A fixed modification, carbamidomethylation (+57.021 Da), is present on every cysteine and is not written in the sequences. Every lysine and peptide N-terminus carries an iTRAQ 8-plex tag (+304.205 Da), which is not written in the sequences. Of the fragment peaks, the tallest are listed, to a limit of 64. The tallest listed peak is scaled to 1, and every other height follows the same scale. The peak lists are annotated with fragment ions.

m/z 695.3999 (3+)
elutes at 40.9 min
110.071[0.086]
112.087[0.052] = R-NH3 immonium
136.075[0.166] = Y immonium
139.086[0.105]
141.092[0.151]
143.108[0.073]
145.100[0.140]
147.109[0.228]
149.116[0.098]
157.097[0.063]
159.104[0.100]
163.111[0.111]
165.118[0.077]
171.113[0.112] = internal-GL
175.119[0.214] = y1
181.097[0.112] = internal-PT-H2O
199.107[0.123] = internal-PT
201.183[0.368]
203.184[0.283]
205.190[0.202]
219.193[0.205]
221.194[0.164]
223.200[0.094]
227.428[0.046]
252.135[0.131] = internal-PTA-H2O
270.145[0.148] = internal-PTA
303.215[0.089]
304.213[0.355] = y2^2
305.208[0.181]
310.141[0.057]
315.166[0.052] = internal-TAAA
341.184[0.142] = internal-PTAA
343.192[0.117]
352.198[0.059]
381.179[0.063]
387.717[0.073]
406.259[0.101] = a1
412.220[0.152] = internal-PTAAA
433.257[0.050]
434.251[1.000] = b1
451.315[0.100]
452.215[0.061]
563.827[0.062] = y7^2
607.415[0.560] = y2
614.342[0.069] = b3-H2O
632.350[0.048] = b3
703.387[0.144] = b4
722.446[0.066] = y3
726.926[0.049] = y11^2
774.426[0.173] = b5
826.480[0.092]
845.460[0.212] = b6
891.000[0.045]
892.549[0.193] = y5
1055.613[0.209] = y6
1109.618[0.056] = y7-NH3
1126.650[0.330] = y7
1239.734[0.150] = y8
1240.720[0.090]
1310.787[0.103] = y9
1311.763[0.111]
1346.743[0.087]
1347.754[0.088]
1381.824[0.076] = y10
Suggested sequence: EPTAAAIAYGLDKR (very strong)
Modifications: only the fixed ones; Mass error: -5.2 ppm; Share of listed intensity explained: 58%; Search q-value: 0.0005; From protein: Endoplasmic reticulum chaperone BIP (HSPA5, A0A8C2RB60); Protein positions: 249-262; Measured neutral mass: 2083.178 Da; Order not shown by the fragments: P2-T3, G10-L11

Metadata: The material is from Capra hircus. Conditions of this sample: strain: Anhui white goat; material: ovary; itraq mix: prepubertal and pubertal ovaries. The proteins had been digested by trypsin. Recorded on Q Exactive HF.